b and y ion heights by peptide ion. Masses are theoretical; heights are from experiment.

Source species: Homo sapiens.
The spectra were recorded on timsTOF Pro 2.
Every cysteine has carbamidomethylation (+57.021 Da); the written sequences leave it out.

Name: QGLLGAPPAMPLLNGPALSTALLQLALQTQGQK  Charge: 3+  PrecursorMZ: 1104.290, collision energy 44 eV
299.171; 5112 [b3]
332.193; 7271 [y3]
412.255; 4148 [b4]
460.251; 4148 [y4]
540.314; 6646 [b6]
561.299; 7783 [y5]
614.356; 3069 [y11++]
670.898; 3296 [y12++]
689.358; 5625 [y6]
706.417; 3296 [y13++]
734.420; 4885 [b8]
800.457; 511 [y15++]
802.442; 10000 [y7]
805.457; 2329 [b9]
856.999; 3408 [y16++]
873.479; 6309 [y8]
936.497; 5396 [b10]
941.044; 1989 [y18++]
969.555; 3806 [y19++]
986.563; 5059 [y9]
1026.576; 2954 [y20++]
1114.621; 3125 [y10]
1146.634; 3523 [b12]
1188.187; 2500 [y23++]
1227.706; 2842 [y11]
1259.718; 2386 [b13]
1337.752; 3921 [y26++]
1340.790; 1136 [y12]
1373.761; 2500 [b14]
1386.278; 4204 [y27++]
1411.827; 1591 [y13]
1450.307; 3977 [y29++]
1598.872; 2443 [b17]

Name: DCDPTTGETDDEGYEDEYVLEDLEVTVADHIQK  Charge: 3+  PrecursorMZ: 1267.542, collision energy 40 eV
589.192; 5151 [b5]
747.261; 5654 [b7]
876.304; 1212 [b8]
911.495; 4546 [y8]
1001.012; 5454 [y17++]
1092.379; 6362 [b10]
1297.611; 10000 [y22++]
1463.162; 3940 [y25++]

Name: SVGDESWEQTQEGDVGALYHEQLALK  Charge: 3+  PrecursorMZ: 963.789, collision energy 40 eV
331.234; 724 [y3]
488.199; 7100 [b5]
501.274; 4709 [y8++]
575.231; 10000 [b6]
621.846; 3696 [y11++]
701.419; 1884 [y6]
757.404; 5288 [y14++]
761.310; 5073 [b7]
821.925; 2391 [y15++]
838.478; 3767 [y7]
885.955; 3767 [y16++]
890.353; 797 [b8]
936.479; 3333 [y17++]
1000.508; 5146 [y18++]
1001.541; 1377 [y8]
1065.029; 3914 [y19++]
1119.459; 1377 [b10]
1158.069; 5796 [y20++]
1159.496; 6450 [b21++]
1201.585; 4204 [y21++]
1266.106; 1884 [y22++]
1280.067; 3840 [b23++]
1323.620; 1957 [y23++]
1352.130; 5073 [y24++]
1456.779; 3333 [y13]

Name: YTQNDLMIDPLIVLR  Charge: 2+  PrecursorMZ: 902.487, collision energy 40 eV
387.271; 4084 [y3]
393.177; 3833 [b3]
507.220; 6919 [b4]
622.247; 4583 [b5]
710.492; 10000 [y6]
735.331; 3750 [b6]
825.519; 4417 [y7]
866.371; 2333 [b7]
938.603; 3501 [y8]
1069.644; 3250 [y9]
1094.482; 4250 [b9]
1182.728; 4917 [y10]
1411.798; 4583 [y12]

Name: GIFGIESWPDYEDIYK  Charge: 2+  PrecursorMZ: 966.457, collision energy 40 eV
318.181; 10000 [b3]
375.203; 9106 [b4]
488.287; 4644 [b5]
667.330; 4285 [y5]
890.441; 7681 [b8]
1042.473; 6431 [y8]
1228.552; 7500 [y9]
1315.584; 8750 [y10]
1614.732; 7319 [y13]
1622.737; 5894 [b14]

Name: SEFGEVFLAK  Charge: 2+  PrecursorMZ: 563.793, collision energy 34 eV
218.150; 4231 [y2]
331.234; 5923 [y3]
421.172; 5693 [b4]
478.302; 7310 [y4]
577.371; 10000 [y5]
706.413; 5308 [y6]
763.435; 4539 [y7]
910.503; 6230 [y8]

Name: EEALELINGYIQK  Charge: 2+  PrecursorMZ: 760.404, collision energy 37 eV
259.092; 6304 [b2]
275.171; 1478 [y2]
330.130; 6021 [b3]
388.255; 2534 [y3]
443.214; 2253 [b4]
551.319; 6094 [y4]
572.256; 5283 [b5]
608.340; 6196 [y5]
685.340; 1197 [b6]
722.383; 9932 [y6]
798.424; 2747 [b7]
835.467; 10000 [y7]
912.467; 1057 [b8]
948.551; 8169 [y8]
969.489; 880 [b9]
1077.594; 6128 [y9]
1132.552; 739 [b10]
1190.678; 1902 [y10]
1245.636; 1936 [b11]
1261.715; 1760 [y11]

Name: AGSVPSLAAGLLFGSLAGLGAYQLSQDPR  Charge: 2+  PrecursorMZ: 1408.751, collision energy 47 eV
272.172; 8252 [y2]
602.289; 6123 [y5]
843.432; 10000 [y7]
1006.495; 5000 [y8]
1037.599; 7002 [b12]
1134.554; 2500 [y10]
1184.667; 8877 [b13]
1304.659; 1250 [y12]
1569.864; 5874 [b18]